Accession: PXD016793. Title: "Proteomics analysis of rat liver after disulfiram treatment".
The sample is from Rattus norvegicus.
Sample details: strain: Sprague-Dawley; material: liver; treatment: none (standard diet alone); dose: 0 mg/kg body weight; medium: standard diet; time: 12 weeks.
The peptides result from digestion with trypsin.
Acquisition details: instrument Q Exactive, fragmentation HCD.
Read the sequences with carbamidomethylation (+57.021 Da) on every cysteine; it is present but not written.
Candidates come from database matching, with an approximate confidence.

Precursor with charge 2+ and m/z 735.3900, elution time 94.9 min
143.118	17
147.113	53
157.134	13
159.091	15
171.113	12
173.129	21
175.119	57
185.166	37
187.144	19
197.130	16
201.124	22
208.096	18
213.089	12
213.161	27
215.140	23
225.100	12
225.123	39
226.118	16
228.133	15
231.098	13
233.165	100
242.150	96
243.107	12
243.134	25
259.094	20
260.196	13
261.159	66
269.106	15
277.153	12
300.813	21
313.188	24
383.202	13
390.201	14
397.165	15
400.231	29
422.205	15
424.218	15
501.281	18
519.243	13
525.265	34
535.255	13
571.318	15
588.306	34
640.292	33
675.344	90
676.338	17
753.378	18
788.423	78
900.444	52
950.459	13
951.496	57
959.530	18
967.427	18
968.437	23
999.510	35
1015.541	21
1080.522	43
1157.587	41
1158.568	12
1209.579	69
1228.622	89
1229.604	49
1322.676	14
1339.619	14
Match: LQAGTVFIN[+0.9840]TYNK
Probability: 0.99
Theoretical neutral mass: 1468.7562 Da; Precursor error: +6.3 ppm; Bond coverage: 10 of 12; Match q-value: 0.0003; Residues whose order the peaks leave open: L1-Q2, G4-T5
Fragment assignments: 147.11 is y(1); 225.12 is b(2)-NH3; 242.15 is b(2); 261.16 is y(2); 313.19 is b(3); 424.22 is y(3); 525.27 is y(4); 640.29 is y(5); 753.38 is y(6); 900.44 is y(7); 999.51 is y(8); 1157.59 is y(10); 1228.62 is y(11)